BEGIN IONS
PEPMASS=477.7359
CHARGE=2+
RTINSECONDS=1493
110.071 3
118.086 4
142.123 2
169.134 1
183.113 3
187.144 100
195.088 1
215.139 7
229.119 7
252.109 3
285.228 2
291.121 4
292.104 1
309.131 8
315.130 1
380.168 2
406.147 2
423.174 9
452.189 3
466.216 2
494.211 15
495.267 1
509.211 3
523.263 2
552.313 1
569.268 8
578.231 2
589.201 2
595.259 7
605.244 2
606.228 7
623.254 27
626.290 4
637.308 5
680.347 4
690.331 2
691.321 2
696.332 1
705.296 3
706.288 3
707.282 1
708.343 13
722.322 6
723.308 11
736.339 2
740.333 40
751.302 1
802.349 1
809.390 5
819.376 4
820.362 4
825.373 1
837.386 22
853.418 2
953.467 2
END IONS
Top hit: TINGHNAEV (prob. 99%)
Modified residues: none | Chemical formula: C39H63N13O15 | Calculated monoisotopic mass: 953.4567 Da | Precursor mass error: +0.6 ppm | Share of listed intensity explained: 74% | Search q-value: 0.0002 | Source protein: Heterogeneous nuclear ribonucleoproteins A2/B1 (HNRNPA2B1, P22626) | Protein positions: 176-184 | Organism: Homo sapiens | Observed mass: 953.457 Da
Fragment matches:
imm H 110.071
y1 118.086
a2 187.144
GH internal 195.088
b2 215.139
y2-H2O 229.119
HN internal 252.109
NGH internal 309.131
NAE internal 315.130
GHNA internal 380.168
NGHN internal 423.174
HNAE internal 452.189
a5 495.267
b5 523.263
y5 569.268
y6 626.290
b6 637.308
a7 680.347
b7-H2O 690.331
b7-NH3 691.321
b7 708.343
y7-H2O 722.322
y7-NH3 723.308
y7 740.333
a8 809.390
b8-H2O 819.376
b8-NH3 820.362
b8 837.386
y8 853.418

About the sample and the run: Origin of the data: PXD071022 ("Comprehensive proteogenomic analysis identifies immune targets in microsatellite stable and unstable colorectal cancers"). The sample originates from Homo sapiens. Sample details: material: primary tumor tissue (colon); clinical group: gastrointestinal stromal tumor; extract: HLA class I peptides (W6/32 immunoprecipitation). Protease treatment was omitted before the peptides were measured. The peptides were measured on Orbitrap Ascend.